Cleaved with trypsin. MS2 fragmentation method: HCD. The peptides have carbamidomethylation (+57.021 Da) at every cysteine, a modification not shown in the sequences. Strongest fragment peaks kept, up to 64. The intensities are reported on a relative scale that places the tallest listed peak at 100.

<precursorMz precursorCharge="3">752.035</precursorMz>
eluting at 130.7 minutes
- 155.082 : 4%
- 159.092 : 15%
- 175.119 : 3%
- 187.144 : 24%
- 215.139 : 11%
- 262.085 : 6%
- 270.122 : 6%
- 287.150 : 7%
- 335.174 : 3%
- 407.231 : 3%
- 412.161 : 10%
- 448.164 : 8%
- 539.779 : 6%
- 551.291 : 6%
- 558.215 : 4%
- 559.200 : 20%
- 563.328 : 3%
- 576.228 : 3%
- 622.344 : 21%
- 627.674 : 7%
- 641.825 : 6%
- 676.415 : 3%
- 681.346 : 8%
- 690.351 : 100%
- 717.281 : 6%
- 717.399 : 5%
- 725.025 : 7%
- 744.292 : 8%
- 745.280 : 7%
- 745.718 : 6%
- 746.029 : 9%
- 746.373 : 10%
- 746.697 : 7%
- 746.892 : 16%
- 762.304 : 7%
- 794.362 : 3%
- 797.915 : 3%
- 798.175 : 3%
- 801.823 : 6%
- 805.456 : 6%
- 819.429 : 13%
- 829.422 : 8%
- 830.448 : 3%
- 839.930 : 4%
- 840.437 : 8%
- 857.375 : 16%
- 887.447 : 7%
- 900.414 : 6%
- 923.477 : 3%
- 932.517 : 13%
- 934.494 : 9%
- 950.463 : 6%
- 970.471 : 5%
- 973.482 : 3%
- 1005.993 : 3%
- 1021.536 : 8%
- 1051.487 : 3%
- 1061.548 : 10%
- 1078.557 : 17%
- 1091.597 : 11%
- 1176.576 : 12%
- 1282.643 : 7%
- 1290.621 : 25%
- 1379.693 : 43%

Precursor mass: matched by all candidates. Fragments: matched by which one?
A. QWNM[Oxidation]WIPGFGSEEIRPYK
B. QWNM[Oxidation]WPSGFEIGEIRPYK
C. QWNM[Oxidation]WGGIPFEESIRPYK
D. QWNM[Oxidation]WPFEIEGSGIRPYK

QWNM[Oxidation]WIPGFGSEEIRPYK, candidate A.

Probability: 0.99
Annotated peaks: [(407.23, "y3"), (563.33, "y4"), (676.42, "y5"), (805.46, "y6"), (934.49, "y7"), (1021.54, "y8"), (1078.56, "y9"), (539.78, "y9++"), (1282.64, "y11"), (641.83, "y11++"), (1379.69, "y12"), (690.35, "y12++"), (746.89, "y13++"), (839.93, "y14++"), (970.47, "y16++"), (576.23, "b4"), (762.30, "b5"), (681.35, "y12-H2O++"), (412.16, "b3-NH3"), (558.22, "b4-H2O"), (559.20, "b4-NH3"), (744.29, "b5-H2O"), (745.28, "b5-NH3"), (857.38, "b6-H2O"), (287.15, "a2"), (746.03, "prec-H2O+++"), (155.08, "PG internal"), (262.09, "NM[Oxidation] internal"), (448.16, "WNM[Oxidation] internal"), (159.09, "W immonium")]